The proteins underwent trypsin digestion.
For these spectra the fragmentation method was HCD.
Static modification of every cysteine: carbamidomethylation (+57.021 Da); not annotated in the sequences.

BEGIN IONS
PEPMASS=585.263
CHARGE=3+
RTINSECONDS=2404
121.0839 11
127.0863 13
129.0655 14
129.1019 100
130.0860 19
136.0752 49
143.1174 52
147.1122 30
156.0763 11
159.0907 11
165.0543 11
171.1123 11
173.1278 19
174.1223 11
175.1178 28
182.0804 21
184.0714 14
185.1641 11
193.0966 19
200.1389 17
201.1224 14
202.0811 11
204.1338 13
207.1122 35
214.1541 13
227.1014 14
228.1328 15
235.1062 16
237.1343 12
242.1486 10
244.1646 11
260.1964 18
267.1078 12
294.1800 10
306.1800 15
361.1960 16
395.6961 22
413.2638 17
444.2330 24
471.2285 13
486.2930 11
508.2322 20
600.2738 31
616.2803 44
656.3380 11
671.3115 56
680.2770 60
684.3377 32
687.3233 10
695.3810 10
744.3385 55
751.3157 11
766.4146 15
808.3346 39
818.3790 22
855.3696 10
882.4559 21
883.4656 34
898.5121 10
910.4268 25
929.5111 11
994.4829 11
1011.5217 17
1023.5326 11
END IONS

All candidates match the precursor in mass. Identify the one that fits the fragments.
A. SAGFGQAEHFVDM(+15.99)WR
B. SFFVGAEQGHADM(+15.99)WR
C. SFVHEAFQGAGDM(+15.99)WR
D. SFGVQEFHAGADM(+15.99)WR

C

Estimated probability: 99%
Identified fragments: 159.0907 is imm. W, 175.1178 is y1+, 207.1122 is a2+, 235.1062 is b2+, 306.1800 is a3+, 361.1960 is y2+, 444.2330 is y3-CH4SO+, 471.2285 is b4+, 508.2322 is y3+, 600.2738 is b5+, 616.2803 is y5-CH4SO+, 671.3115 is b6+, 680.2770 is y5+, 744.3385 is y7-CH4SO+, 751.3157 is y6+, 808.3346 is y7+, 818.3790 is b7+